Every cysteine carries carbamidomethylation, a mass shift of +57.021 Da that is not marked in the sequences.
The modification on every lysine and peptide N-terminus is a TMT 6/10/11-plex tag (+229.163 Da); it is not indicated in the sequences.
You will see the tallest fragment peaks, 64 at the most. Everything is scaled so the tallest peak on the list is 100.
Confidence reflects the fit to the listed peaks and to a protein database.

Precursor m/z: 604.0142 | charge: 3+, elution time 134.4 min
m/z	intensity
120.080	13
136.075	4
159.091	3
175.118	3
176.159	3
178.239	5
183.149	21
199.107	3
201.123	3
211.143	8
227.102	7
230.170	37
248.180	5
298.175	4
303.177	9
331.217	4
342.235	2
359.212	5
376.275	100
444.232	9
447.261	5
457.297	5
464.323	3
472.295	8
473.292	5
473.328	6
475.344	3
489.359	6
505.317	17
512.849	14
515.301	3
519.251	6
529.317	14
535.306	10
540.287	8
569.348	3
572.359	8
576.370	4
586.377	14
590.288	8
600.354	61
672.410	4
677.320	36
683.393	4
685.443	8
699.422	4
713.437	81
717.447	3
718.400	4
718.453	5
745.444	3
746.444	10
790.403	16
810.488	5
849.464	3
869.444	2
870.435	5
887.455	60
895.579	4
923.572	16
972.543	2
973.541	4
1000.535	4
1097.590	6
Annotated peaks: 713.437 b5 | 600.354 b4 | 887.455 y8 | 230.170 whole tag | 677.320 y6 | 183.149 int(LP-CO) | 790.403 y7 | 923.572 b7 | 529.317 b3 | 303.177 y2 | 444.232 y8++ | 472.295 b2 | 685.443 a5 | 211.143 int(LP) | 590.288 y5 | 572.359 a4 | 519.251 y4 | 1097.590 y10 | 359.212 b1 | 810.488 b6 | 870.435 y8-NH3 | 331.217 a1 | 1000.535 y9 | 298.175 int(PLS) | 895.579 a7 | 175.118 y1 | 201.123 int(LS) | 869.444 y8-H2O
Call: ELGALPLPLSASEQR
Assignment confidence: 0.99
Modified residues: only the fixed ones
Formula: C77[13C]4H137N20[15N]O25
Monoisotopic mass: 1809.0199 Da
Precursor mass error: +0.5 ppm
Intensity explained: 60%
Bond coverage: 13 of 14

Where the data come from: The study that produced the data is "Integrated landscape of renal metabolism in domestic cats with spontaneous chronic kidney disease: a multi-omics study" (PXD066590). Origin (species): Felis catus. The proteins had been digested by trypsin. Data were collected on Orbitrap Fusion Lumos.